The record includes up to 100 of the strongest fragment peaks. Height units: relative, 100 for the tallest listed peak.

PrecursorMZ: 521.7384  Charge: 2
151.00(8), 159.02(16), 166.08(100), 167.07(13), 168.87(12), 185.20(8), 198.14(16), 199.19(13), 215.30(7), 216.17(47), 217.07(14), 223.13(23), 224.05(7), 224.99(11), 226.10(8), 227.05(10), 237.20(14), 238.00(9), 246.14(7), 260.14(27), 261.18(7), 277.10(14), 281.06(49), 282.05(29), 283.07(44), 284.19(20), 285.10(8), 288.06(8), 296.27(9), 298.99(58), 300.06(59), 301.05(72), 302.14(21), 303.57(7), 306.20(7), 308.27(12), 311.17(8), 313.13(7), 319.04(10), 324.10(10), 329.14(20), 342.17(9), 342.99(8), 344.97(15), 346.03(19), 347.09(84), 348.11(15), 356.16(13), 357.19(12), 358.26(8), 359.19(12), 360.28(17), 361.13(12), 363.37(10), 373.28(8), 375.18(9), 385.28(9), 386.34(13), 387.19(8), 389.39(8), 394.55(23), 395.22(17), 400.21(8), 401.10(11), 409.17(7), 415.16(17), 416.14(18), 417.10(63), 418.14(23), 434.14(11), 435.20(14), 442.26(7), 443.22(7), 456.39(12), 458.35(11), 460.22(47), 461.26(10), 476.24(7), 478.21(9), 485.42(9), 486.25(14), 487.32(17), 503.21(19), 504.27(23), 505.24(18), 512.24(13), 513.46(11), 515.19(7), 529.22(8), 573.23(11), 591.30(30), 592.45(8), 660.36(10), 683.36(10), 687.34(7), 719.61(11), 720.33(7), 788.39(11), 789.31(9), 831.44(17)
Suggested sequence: TNMIMQSAF
Assignment confidence: very strong
Error: -0.1 ppm
Intensity explained: 25%
Backbone bonds with an ion: 7 of 8
Neutral mass: 1041.462 Da
Cleavage: one end was not made by the enzyme
Peak annotations: 166.08 (y1) | 198.14 (b2-H2O) | 216.17 (b2) | 237.20 (y2) | 306.20 (y3-H2O) | 324.10 (y3) | 329.14 (b3-H2O) | 347.09 (b3) | 435.20 (y4-NH3) | 442.26 (b4-H2O) | 460.22 (b4) | 461.26 (b4+i) | 573.23 (b5-H2O) | 591.30 (b5) | 592.45 (b5+i) | 788.39 (b7-H2O)

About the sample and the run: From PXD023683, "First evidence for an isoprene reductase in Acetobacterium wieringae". Protease: trypsin. The instrument in this experiment was Orbitrap Fusion Lumos; ions were fragmented by HCD. Fragment tolerance: 0.5 m/z.